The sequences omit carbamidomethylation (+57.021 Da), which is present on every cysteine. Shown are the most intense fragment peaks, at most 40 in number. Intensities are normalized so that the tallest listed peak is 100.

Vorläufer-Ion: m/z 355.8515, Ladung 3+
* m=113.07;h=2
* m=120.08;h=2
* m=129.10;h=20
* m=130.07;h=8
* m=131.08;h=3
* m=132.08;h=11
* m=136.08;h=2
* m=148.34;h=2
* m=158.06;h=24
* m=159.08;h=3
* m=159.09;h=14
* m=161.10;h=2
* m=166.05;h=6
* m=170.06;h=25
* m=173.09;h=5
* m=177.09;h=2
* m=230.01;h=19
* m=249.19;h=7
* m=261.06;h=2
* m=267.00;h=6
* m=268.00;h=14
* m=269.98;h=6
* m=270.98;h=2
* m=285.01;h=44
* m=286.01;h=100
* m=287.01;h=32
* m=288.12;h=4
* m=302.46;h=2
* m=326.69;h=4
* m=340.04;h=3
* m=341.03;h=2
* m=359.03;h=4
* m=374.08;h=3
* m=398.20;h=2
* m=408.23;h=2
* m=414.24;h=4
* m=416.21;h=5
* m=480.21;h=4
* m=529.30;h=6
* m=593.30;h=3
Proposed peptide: WGTKIKDAM[Oxidation] (70%)
Ions assigned:
* m=113.07;h=2 <?>
* m=120.08;h=2 <?>
* m=129.10;h=20 <?>
* m=130.07;h=8 <?>
* m=131.08;h=3 <?>
* m=132.08;h=11 <?>
* m=136.08;h=2 <?>
* m=148.34;h=2 <?>
* m=158.06;h=24 <?>
* m=159.08;h=3 <?>
* m=159.09;h=14 <immonium W>
* m=161.10;h=2 <?>
* m=166.05;h=6 <y1>
* m=170.06;h=25 <?>
* m=173.09;h=5 <y2-64>
* m=177.09;h=2 <?>
* m=230.01;h=19 <?>
* m=249.19;h=7 <?>
* m=261.06;h=2 <?>
* m=267.00;h=6 <?>
* m=268.00;h=14 <?>
* m=269.98;h=6 <?>
* m=270.98;h=2 <?>
* m=285.01;h=44 <?>
* m=286.01;h=100 <?>
* m=287.01;h=32 <?>
* m=288.12;h=4 <y3-64>
* m=302.46;h=2 <?>
* m=326.69;h=4 <?>
* m=340.04;h=3 <?>
* m=341.03;h=2 <?>
* m=359.03;h=4 <?>
* m=374.08;h=3 <?>
* m=398.20;h=2 <?>
* m=408.23;h=2 <?>
* m=414.24;h=4 <?>
* m=416.21;h=5 <y4-64>
* m=480.21;h=4 <y4>
* m=529.30;h=6 <y5-64>
* m=593.30;h=3 <y5>

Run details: The sample material stems from Homo sapiens. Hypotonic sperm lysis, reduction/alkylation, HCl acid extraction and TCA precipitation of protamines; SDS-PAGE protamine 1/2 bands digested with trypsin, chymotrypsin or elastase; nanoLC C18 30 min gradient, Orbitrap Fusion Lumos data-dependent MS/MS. The sample: material: sperm; extract: acid-extracted protamines, gel bands of protamine 1 and 2. The protease here was chymotrypsin. The data come from Orbitrap Fusion Lumos.